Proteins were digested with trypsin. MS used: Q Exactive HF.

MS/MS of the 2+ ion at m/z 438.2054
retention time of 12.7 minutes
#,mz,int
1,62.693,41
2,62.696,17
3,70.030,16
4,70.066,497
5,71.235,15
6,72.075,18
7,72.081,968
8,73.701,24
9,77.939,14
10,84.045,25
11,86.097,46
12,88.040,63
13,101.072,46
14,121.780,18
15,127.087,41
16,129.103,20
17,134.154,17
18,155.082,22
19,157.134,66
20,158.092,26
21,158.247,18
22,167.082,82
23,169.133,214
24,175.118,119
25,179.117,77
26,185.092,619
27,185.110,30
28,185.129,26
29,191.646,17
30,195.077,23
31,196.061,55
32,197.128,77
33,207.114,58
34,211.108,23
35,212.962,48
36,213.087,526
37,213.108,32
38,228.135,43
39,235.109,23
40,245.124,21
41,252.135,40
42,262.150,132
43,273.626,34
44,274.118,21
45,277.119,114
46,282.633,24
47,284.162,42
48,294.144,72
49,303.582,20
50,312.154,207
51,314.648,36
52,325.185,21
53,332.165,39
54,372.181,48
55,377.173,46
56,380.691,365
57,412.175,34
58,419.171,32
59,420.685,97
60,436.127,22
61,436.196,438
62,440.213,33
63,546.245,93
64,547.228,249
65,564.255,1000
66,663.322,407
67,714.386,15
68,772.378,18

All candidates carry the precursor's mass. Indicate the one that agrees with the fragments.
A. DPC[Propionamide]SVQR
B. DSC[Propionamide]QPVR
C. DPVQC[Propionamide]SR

Candidate C.

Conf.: high, 99%
Annotated peaks:
70.066 → immonium P
72.081 → immonium V
84.045 → immonium Q-NH3
88.040 → a1
101.072 → immonium Q
158.092 → y1-NH3
169.133 → int(PV-CO)
175.118 → y1
185.092 → a2
195.077 → b2-H2O
197.128 → int(PV)
213.087 → b2
228.135 → int(VQ)
245.124 → y2-NH3
262.150 → y2
273.626 → y4-H2O 2+
274.118 → y4-NH3 2+
282.633 → y4 2+
284.162 → a3
294.144 → b3-H2O
312.154 → b3
325.185 → int(PVQ)
332.165 → y5 2+
372.181 → y6-NH3 2+
380.691 → y6 2+
419.171 → y3-NH3
436.196 → y3
440.213 → b4
546.245 → y4-H2O
547.228 → y4-NH3
564.255 → y4
663.322 → y5